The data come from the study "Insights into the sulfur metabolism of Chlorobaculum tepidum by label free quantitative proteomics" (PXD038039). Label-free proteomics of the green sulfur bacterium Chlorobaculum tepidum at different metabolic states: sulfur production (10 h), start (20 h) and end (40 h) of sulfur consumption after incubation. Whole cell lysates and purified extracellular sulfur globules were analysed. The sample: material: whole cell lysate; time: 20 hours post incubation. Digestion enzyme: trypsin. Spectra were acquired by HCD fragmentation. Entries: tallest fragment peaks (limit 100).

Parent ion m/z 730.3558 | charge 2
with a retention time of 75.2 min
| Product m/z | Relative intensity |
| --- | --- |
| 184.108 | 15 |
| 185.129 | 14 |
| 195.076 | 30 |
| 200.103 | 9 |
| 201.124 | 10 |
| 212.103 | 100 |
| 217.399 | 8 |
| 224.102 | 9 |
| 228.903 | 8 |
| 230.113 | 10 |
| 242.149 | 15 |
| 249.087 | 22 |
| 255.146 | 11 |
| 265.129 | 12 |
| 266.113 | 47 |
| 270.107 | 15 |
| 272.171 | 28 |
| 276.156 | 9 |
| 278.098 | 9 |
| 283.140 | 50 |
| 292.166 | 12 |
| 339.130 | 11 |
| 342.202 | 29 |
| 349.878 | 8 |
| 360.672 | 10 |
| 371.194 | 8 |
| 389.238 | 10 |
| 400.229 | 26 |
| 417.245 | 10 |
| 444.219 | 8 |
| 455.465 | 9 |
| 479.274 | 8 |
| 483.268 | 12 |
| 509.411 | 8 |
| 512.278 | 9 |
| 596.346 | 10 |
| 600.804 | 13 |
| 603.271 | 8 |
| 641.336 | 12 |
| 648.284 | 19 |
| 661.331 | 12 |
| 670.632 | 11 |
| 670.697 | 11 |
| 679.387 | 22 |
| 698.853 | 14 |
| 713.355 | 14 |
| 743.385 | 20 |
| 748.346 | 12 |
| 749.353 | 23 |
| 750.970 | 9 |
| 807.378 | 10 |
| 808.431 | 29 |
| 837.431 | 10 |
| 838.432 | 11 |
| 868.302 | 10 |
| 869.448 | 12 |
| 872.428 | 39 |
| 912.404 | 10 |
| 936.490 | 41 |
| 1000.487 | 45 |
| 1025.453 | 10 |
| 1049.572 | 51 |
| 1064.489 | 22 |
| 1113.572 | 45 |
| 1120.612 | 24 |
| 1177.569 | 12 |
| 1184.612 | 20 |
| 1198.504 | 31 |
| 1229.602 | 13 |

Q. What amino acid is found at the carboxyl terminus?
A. Arginine, R.

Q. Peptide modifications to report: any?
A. Yes, the following: oxidation on M7 and oxidation on M9.

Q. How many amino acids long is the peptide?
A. Peptide length = 13 residues.

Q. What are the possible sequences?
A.
#1 NPALQEM(ox)IM(ox)GAPR | 99%

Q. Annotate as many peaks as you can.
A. y2 at 272.171; y4 at 400.229; y7 at 807.378; y9 at 1064.489; y10 at 1177.569; b2 at 212.103; b3 at 283.140; y5-CH4SO at 483.268; y6-CH4SO at 596.346; y7-CH4SO at 743.385; y8-CH4SO at 872.428; y9-CH4SO at 1000.487; y10-CH4SO at 1113.572; y11-CH4SO at 1184.612; b2-NH3 at 195.076; b3-H2O at 265.129; b3-NH3 at 266.113; a2 at 184.108; a3 at 255.146; int. LQE at 371.194

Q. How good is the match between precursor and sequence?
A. That is an error of +0.8 ppm, since the calculated m/z is 730.3552.